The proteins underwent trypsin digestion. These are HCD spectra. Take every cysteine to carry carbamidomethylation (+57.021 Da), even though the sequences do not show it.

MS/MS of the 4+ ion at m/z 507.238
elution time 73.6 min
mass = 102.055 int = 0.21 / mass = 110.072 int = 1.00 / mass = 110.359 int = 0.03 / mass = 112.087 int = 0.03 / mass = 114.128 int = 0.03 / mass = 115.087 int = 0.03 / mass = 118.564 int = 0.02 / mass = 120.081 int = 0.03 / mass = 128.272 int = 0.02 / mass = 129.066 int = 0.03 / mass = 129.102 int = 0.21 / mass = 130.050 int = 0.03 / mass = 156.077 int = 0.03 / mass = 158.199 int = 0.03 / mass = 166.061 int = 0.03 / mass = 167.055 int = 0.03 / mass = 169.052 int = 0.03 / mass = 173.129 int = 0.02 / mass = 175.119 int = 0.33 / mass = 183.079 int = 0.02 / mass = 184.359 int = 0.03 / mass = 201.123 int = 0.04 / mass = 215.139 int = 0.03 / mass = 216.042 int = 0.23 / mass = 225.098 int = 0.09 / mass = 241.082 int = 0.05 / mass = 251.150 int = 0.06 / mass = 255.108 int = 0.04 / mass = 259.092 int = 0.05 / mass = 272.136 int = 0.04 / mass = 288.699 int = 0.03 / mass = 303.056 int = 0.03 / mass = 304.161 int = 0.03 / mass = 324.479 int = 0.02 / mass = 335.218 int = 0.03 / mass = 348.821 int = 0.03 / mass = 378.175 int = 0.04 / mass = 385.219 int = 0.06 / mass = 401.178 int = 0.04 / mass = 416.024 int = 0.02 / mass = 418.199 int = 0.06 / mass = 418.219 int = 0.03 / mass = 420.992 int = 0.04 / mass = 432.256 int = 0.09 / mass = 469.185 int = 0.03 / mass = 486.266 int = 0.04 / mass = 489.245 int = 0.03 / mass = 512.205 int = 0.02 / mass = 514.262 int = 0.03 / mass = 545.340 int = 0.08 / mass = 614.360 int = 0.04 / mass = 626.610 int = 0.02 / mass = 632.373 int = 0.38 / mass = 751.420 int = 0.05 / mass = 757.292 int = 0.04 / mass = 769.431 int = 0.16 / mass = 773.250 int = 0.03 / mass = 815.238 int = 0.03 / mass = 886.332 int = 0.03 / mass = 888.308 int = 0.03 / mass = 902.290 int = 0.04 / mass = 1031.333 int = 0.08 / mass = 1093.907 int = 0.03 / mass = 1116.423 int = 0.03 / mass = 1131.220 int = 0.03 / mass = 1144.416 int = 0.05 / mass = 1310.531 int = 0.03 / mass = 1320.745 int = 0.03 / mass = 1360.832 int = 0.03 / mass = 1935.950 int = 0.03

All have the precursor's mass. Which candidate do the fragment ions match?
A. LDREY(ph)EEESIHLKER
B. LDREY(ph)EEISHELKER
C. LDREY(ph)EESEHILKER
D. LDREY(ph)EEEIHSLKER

D (LDREY(ph)EEEIHSLKER).

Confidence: secure, 99%
Marked peaks:
102.055,imm E
110.072,imm H
112.087,imm R-NH3
175.119,y(1)
201.123,a(2)
216.042,imm Y(ph)
225.098,internal HS
241.082,internal EE-H2O
251.150,internal IH
259.092,internal EE
272.136,internal DR
304.161,y(2)
385.219,b(3)
401.178,internal DRE
432.256,y(3)
486.266,a(4)
514.262,b(4)
545.340,y(4)
614.360,y(5)-H2O
632.373,y(5)
751.420,y(6)-H2O
757.292,b(5)
769.431,y(6)
886.332,b(6)
1116.423,a(8)
1144.416,b(8)